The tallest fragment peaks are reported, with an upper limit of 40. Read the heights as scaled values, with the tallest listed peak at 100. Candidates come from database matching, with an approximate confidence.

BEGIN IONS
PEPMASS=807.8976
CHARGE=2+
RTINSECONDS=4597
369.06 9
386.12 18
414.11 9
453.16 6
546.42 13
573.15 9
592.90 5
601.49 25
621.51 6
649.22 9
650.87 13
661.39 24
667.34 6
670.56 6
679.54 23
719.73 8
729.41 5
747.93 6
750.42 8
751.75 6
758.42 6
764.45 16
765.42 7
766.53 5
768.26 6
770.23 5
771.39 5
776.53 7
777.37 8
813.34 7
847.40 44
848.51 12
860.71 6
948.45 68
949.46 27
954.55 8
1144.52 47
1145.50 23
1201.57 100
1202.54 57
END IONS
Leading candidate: AADGVGPVTWDNSVAR
Certainty: near certain, 99%
Other possibilities: none
Molecular formula: C69H107N21O24 | Precursor error: +0.5 ppm | Bond coverage: 8 of 15 | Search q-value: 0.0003 | Measured neutral mass: 1613.781 Da | Stretches of unproven order: A1-D3, P7-V8, N12-R16
Peak assignments: 546.42: y5, 661.39: y6, 847.40: y7, 948.45: y8, 1144.52: y10, 573.15: y10 2+, 1201.57: y11, 601.49: y11 2+, 650.87: y12 2+, 679.54: y13 2+, 414.11: b5, 667.34: b8, 768.26: b9, 954.55: b10, 453.16: b6-H2O, 649.22: b8-H2O, 750.42: b9-H2O, 386.12: a5, 848.51: y7 iso1, 949.46: y8 iso1, 1145.50: y10 iso1, 1202.54: y11 iso1

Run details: Species listed for the study: Triticum aestivum and [Pennisetum] glaucum subsp. monodii. Recorded for this sample: extract: total protein, SDS-PAGE pre-fractionated, in-gel tryptic digest. Digest: trypsin. Run on LTQ Orbitrap Elite, fragmented with CID. MS2 resolution: low (0.5 m/z tolerance).